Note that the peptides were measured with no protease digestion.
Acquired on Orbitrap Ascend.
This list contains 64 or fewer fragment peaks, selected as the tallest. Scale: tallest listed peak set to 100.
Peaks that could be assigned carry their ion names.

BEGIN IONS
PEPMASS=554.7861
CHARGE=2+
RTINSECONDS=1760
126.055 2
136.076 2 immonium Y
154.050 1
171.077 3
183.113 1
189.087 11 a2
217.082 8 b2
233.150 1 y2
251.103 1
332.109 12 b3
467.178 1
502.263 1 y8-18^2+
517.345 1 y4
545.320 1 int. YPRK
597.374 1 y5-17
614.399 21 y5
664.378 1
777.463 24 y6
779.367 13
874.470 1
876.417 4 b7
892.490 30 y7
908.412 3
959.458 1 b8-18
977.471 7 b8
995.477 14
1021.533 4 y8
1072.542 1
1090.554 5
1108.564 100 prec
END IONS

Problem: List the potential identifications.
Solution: SEDYPRKTI
How sure: 99%
Not ruled out: -

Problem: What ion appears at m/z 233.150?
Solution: The signal at m/z 233.150 corresponds to y2, namely the last 2 residues (TI), charge 1+.

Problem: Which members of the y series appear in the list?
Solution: y2, y4, y5, y6, y7 and y8.

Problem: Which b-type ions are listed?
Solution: b2, b3, b7 and b8.

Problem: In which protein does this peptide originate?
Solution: Desmoglein-2 (DSG2, Q14126), residues 473 to 481.